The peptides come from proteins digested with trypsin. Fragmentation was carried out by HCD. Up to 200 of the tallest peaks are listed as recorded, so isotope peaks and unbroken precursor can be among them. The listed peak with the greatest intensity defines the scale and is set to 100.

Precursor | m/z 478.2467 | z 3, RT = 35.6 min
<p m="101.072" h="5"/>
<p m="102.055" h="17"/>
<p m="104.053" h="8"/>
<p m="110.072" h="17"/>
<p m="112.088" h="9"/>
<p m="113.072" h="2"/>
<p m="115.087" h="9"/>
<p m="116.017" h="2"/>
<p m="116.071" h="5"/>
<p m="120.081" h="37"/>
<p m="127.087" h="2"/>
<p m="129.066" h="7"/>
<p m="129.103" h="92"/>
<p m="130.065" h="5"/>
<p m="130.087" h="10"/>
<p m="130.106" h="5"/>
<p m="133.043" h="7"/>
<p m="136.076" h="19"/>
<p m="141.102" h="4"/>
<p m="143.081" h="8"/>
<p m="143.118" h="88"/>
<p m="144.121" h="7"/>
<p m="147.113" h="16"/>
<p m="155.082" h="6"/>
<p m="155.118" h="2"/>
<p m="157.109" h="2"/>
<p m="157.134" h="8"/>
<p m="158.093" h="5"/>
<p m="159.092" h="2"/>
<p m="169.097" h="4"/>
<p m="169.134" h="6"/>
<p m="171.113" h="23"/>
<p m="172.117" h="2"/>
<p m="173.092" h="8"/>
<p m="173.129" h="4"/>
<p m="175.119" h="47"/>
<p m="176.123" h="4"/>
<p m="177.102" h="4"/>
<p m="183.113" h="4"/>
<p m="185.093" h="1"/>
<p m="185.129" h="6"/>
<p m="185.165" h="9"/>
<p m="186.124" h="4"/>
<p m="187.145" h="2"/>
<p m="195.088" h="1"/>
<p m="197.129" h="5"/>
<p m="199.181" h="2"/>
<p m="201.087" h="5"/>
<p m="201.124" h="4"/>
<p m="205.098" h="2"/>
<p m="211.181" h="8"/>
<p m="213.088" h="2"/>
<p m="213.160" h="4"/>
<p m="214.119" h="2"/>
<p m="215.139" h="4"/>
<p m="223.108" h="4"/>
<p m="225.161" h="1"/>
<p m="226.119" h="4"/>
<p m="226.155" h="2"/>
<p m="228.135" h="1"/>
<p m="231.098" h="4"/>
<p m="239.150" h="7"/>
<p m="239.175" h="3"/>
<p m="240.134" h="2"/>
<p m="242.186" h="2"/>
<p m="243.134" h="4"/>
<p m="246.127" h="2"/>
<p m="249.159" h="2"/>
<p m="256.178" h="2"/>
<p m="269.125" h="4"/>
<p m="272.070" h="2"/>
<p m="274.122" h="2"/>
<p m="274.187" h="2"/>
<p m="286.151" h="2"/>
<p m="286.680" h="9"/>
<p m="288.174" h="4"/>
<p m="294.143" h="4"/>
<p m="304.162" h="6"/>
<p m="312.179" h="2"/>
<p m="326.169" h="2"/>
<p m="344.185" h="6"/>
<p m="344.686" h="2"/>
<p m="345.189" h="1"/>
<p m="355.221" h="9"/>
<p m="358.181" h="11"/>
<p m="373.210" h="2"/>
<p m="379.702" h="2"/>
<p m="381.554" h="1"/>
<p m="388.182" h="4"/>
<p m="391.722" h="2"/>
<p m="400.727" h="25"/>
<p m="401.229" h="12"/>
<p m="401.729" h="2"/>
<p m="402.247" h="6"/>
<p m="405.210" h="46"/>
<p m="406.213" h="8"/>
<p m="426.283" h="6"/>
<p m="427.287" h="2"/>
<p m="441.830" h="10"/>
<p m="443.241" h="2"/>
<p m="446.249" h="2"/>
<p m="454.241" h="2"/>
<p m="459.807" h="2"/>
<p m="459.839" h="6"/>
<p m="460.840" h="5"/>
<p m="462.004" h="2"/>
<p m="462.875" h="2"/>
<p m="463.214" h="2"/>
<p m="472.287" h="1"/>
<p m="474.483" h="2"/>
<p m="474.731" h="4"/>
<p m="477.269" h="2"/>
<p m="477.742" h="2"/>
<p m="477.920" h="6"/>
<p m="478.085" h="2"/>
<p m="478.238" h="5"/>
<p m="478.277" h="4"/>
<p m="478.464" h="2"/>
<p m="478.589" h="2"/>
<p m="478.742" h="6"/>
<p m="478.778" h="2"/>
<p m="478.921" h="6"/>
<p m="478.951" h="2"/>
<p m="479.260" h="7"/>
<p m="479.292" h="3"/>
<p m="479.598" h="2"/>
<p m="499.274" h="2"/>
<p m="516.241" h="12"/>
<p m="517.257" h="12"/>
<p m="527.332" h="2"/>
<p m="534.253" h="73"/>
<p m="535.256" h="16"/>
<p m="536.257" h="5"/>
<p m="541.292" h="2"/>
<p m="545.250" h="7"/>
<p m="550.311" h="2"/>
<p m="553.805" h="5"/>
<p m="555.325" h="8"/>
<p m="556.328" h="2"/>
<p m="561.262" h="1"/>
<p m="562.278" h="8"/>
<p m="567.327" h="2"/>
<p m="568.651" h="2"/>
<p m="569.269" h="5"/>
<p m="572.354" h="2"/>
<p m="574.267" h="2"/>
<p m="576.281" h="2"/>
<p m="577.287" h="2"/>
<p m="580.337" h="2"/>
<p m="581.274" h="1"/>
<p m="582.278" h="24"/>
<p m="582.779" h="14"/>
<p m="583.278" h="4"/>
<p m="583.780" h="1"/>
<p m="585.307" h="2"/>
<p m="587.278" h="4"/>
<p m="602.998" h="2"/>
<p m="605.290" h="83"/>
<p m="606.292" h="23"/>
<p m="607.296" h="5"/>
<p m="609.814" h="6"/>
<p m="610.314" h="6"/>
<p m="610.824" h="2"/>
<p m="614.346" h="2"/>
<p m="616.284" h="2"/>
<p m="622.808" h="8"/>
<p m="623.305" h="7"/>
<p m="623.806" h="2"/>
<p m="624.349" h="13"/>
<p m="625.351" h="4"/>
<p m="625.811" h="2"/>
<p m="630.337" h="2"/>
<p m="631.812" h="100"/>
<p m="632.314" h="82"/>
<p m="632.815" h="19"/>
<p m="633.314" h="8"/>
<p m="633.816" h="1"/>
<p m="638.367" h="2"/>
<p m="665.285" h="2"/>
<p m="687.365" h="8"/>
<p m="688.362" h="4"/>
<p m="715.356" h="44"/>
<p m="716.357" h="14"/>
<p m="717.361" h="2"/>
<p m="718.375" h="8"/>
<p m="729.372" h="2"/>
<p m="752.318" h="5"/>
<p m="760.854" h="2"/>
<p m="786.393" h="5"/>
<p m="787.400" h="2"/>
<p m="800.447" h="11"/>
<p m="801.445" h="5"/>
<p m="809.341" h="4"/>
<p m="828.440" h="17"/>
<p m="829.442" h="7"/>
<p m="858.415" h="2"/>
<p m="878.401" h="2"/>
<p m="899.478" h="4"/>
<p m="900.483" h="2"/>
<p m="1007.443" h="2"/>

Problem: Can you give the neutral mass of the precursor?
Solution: The m/z less the proton mass (1.00728), all multiplied by 3, is 1431.718 Da.

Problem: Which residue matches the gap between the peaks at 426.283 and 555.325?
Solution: It works out to 129.042, which fits glutamate (E) (residue mass 129.043).

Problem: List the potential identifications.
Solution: GLVREC[Carbamidomethyl]LAETER
Probability correct: 99%

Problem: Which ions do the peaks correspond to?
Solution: 175.12 y1, 304.16 y2, 405.21 y3, 534.25 y4, 605.29 y5, 718.38 y6, 878.40 y7, 1007.44 y8, 582.28 y9^2+, 631.81 y10^2+, 171.11 b2, 426.28 b4, 555.33 b5, 715.36 b6, 358.18 b6^2+, 828.44 b7, 899.48 b8, 157.11 y1-H2O, 158.09 y1-NH3, 286.15 y2-H2O, 388.18 y3-NH3, 516.24 y4-H2O, 587.28 y5-H2O, 294.14 y5-H2O^2+, 622.81 y10-H2O^2+, 143.12 a2, 242.19 a3, 527.33 a5, 687.37 a6, 800.45 a7, 157.13 int LA-CO, 173.09 int AE-CO, 185.13 int LA, 185.17 int LV-CO, 201.09 int AE, 213.09 int ET-H2O, 213.16 int LV, 231.10 int ET, 246.13 int C[Carbamidomethyl]L-CO, 256.18 int VR, 274.12 int C[Carbamidomethyl]L, 545.25 int VREC[Carbamidomethyl], 102.06 Imm-E, 112.09 Imm-R-NH3, 133.04 Imm-C(cam), 144.12 a2 isotope, 172.12 b2 isotope, 176.12 y1 isotope, 406.21 y3 isotope, 427.29 b4 isotope, 535.26 y4 isotope, 536.26 y4 2nd isotope, 556.33 b5 isotope, 582.78 y9^2+ isotope, 583.28 y9^2+ 2nd isotope, 583.78 y9^2+ 3rd isotope, 606.29 y5 isotope, 607.30 y5 2nd isotope, 623.31 y10-H2O^2+ isotope, 623.81 y10-H2O^2+ 2nd isotope, 632.31 y10^2+ isotope, 632.82 y10^2+ 2nd isotope, 633.31 y10^2+ 3rd isotope, 688.36 a6 isotope, 716.36 b6 isotope, 717.36 b6 2nd isotope, 801.45 a7 isotope, 829.44 b7 isotope, 900.48 b8 isotope

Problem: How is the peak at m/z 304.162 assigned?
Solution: The signal at m/z 304.162 is annotated y2: the last 2 residues (ER), charge 1+.

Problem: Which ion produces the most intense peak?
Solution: The ion y10^2+ accounts for m/z 631.812: the last 10 residues (VRECLAETER), charge 2+.